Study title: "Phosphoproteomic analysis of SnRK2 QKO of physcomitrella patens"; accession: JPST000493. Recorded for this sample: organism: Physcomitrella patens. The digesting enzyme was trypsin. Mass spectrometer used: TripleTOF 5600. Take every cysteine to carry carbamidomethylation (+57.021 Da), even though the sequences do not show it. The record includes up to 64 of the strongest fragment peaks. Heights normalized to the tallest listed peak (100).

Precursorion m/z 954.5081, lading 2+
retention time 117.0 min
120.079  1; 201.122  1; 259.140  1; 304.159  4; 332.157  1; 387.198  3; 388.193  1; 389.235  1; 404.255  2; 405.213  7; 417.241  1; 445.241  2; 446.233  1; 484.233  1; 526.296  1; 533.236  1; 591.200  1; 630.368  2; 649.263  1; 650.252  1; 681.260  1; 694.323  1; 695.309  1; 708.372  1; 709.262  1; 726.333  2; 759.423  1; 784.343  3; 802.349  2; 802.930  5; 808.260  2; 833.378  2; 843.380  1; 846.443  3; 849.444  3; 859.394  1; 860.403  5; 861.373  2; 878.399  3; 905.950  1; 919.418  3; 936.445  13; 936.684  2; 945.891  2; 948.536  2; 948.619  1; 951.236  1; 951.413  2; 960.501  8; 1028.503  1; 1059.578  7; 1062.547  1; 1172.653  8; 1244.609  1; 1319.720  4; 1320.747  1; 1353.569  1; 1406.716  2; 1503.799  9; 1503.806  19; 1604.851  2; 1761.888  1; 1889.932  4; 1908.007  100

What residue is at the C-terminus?
The residue is lysine (K).

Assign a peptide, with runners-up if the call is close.
#1 FGVTPSFLVNSEQLEIK, very strong, 99%

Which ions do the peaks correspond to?
1908.007 p+, 1503.806 y13+, 1172.653 y10+, 960.501 y8+, 405.213 b4+, 1059.578 y9+, 802.930 y14++, 1319.720 y11+, 849.444 b8+, 846.443 y7+, 387.198 b4-H2O+, 948.536 b9+, 1604.851 y14+, 1406.716 b13+, 445.241 int(PSFL), 120.079 immonium F, 389.235 y3+, 759.423 y6+, 1761.888 b16+, 1062.547 b10+